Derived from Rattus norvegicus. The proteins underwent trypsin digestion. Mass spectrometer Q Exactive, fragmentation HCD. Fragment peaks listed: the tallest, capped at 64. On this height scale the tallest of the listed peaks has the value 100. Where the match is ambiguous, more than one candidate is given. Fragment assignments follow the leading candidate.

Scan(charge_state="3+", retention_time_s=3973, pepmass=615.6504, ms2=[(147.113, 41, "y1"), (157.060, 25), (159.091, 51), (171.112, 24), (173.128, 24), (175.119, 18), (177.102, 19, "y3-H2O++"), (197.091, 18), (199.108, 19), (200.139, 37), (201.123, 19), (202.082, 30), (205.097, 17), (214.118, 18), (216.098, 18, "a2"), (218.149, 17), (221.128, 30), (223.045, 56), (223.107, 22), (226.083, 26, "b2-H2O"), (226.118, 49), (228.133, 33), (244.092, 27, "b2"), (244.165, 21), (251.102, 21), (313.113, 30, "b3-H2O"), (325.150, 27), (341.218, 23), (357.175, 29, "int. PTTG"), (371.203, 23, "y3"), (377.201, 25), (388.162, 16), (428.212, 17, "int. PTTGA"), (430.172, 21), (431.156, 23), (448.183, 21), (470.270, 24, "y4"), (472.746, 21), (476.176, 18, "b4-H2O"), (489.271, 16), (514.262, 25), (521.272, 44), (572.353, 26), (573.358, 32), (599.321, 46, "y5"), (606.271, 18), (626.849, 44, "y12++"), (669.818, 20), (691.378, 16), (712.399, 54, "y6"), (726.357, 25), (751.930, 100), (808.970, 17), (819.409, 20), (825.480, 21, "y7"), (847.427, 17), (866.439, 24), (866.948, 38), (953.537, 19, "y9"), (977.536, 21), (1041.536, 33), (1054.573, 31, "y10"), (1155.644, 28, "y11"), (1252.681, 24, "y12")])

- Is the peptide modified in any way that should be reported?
  None to report.

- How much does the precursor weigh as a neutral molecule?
  Neutral mass = 3 × (m/z − 1.00728) = 1843.929 Da.

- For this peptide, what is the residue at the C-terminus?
  K = lysine.

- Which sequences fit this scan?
  ENSYVPTTGAIIEVHSK
ID confidence: very high, 99%

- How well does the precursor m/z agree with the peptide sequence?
  The calculated m/z is 615.6511, so the error is -1.2 ppm.

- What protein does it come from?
  Seipin (Bscl2, Q5FVJ6), residues 189 to 205.